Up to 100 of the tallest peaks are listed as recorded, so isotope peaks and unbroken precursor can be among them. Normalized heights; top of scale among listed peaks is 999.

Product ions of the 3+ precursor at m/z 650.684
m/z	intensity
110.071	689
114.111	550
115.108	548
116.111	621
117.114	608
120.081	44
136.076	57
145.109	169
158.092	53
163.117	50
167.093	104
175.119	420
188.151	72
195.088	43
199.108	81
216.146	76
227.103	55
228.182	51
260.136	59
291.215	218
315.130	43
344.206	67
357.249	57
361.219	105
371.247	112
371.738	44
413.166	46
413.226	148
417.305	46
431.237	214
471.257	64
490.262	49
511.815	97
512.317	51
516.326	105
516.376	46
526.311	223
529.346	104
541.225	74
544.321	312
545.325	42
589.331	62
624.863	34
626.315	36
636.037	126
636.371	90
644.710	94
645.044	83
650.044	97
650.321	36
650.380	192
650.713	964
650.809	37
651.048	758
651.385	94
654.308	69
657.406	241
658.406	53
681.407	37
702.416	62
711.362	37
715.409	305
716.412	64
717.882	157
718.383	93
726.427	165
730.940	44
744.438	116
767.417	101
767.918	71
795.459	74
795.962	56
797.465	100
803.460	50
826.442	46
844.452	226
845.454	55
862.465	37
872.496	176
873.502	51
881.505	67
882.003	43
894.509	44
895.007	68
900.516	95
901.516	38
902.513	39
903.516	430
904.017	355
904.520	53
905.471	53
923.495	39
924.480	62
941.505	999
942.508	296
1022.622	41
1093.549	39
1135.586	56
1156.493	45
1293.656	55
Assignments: y1 +R (175.12) | y4 +QII (529.35) | y6 +GE (715.41) | y7 +E (844.45) | y8 +P (941.51) | y8^2 (471.26) | y10 +GH (1135.59) | y12 +SA (1293.66) | b1 +(+144.10)-A (216.15) | b2 +Q (344.21) | b3 +S (431.24) | b4 +L (544.32) | b5 +L (657.41) | b6 +S (744.44) | b8 +AG (872.50) | b13^2 (711.36) | y1-NH3 (158.09) | y7-H2O (826.44) | y8-H2O (923.50) | y8-NH3 (924.48) | b3-H2O (413.23) | b4-H2O (526.31) | b6-H2O (726.43) | b7-H2O (797.47) | a1 (188.15) | a4 (516.33) | int GH-CO (167.09) | int GH (195.09) | int PE-CO (199.11) | int PE (227.10) | int GEQ (315.13) | int PEGE (413.17) | int PEGEQ (541.23) | int PEGEQI (654.31) | imm(H) (110.07) | intact tag (145.11) | reporter ion (114.11) | reporter ion (115.11) | reporter ion (116.11) | reporter ion (117.11) | b4 iso1 (545.33) | b5 iso1 (658.41) | y6 iso1 (716.41) | y7 iso1 (845.45) | b8 iso1 (873.50) | y8 iso1 (942.51)
Best candidate: (+144.10)-AQSLLSAGHPEGEQIIR [highly likely, 90%]
Mods: an iTRAQ 4-plex tag on the N-terminus | Elemental formula: C81[13C]3H140N25[15N]O27 | Backbone bonds with an ion: 13 of 16 | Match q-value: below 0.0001 | Organism: Mus musculus | Measured neutral mass: 1949.030 Da | Order not shown by the fragments: G12-E13, Q14-I16

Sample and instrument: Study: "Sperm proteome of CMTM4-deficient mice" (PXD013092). The material is from Mus musculus. Conditions of this sample: material: sperm; itraq mix: Cmtm4 knockout and wild type. Proteins were proteolysed with trypsin. Measurements were performed with Q Exactive as the instrument.